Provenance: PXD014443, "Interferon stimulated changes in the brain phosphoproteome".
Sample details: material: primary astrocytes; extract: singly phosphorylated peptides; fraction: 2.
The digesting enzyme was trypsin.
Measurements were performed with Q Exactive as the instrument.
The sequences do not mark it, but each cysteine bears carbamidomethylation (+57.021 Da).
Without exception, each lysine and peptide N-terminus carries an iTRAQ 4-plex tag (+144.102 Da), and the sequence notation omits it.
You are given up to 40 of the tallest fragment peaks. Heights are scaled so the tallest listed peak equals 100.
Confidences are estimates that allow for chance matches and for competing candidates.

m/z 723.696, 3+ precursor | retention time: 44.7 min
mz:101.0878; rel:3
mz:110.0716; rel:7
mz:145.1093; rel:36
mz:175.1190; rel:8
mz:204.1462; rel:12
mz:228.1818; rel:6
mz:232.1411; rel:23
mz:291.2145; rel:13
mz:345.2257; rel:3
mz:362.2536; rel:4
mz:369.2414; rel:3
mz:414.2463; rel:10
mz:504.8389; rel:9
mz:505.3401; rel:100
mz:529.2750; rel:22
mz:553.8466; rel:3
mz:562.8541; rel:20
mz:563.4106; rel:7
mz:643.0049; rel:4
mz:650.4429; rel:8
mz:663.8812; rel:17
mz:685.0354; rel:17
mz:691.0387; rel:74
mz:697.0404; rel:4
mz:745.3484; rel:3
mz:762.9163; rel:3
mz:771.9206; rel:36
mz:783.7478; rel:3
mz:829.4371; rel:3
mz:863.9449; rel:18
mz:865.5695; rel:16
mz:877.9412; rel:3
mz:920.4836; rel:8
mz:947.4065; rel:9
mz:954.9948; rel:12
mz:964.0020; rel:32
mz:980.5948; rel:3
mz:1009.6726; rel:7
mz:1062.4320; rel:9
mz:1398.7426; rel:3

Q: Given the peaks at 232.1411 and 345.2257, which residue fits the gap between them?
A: Subtraction gives 113.0846, which matches the residue mass of leucine or isoleucine (L/I) (113.0841).

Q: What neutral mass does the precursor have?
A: Applying (m/z − 1.00728) × 3 yields 2168.066 Da.

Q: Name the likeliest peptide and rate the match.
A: SLS(ph)DSESDDSKSKK
Posterior probability: 0.95

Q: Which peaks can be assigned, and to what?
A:
- y_1 +K, 291.2145
- y_2 +K, 563.4106
- y_3 +S, 650.4429
- y_5 +SK, 1009.6726
- y_5 2+, 505.3401
- y_6 2+ +D, 562.8541
- y_8 2+ +SD, 663.8812
- y_10 2+ +SE, 771.9206
- y_11 2+ +D, 829.4371
- b_1 +S, 232.1411
- b_2 +L, 345.2257
- y_6-H2O 2+, 553.8466
- y_10-H2O 2+, 762.9163
- y_12-H3PO4 2+, 863.9449
- y_13-H3PO4 2+, 920.4836
- b_3-H3PO4, 414.2463
- b_4-H3PO4, 529.2750
- b_6-H3PO4, 745.3484
- b_8-H3PO4, 947.4065
- b_9-H3PO4, 1062.4320
- a_1, 204.1462
- precursor-H3PO4 3+, 691.0387
- cleaved tag, 145.1093

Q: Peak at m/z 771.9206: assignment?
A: You are looking at y_10 2+ at m/z 771.9206, which corresponds to the last 10 residues (SESDDSKSKK), charge 2+.

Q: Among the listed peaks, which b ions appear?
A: b1 and b2.

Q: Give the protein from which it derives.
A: Chromobox protein homolog 3 (Cbx3, P23198), residues 93 to 106.

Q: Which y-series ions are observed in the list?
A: y1, y2, y3, y5, y6, y8, y10 and y11.